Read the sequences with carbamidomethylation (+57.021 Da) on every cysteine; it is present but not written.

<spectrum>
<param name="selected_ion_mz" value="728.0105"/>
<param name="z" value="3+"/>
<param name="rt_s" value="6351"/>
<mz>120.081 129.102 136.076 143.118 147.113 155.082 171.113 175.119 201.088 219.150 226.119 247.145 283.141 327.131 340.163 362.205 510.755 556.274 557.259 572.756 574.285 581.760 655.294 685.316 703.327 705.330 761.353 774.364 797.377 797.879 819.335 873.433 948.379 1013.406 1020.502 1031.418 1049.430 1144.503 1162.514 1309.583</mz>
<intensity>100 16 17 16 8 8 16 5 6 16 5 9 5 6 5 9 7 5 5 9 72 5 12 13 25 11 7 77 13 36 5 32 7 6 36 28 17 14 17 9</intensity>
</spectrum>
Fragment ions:
- F immonium, 120.08
- y1-H2O+, 129.10
- a2+, 143.12
- y1+, 147.11
- b2+, 171.11
- internal AE, 201.09
- internal FV-CO, 219.15
- internal FV, 247.15
- internal PDN, 327.13
- y3+, 362.21
- y9++, 510.76
- y5-H2O+, 556.27
- y5-NH3+, 557.26
- y5+, 574.29
- y6-H2O+, 685.32
- y6+, 703.33
- y7+, 774.36
- y14++, 797.38
- b8+, 819.34
- y8+, 873.43
- b9+, 948.38
- y9+, 1020.50
- b10-H2O+, 1031.42
- b10+, 1049.43
- b11-H2O+, 1144.50
- b11+, 1162.51
- b12+, 1309.58
Shortlist:
* VASTETDDETIFVAEPDNTK 99%
Elemental formula: C92H144N22O39; Precursor mass error: +6.2 ppm; Matched intensity: 82%; Backbone bonds with an ion: 12 of 19; Species: Bombyx mori; Precursor neutral mass: 2181.010 Da; Order not shown by the fragments: V1-A2, S3-T6, P16-D17, N18-T19

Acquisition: Organism of origin: Bombyx mori. Sample conditions: extract: HILIC glycopeptide enrichment, trypsin in-solution digest. The enzyme used for digestion was trypsin. Spectra were recorded on Q Exactive HF using HCD fragmentation.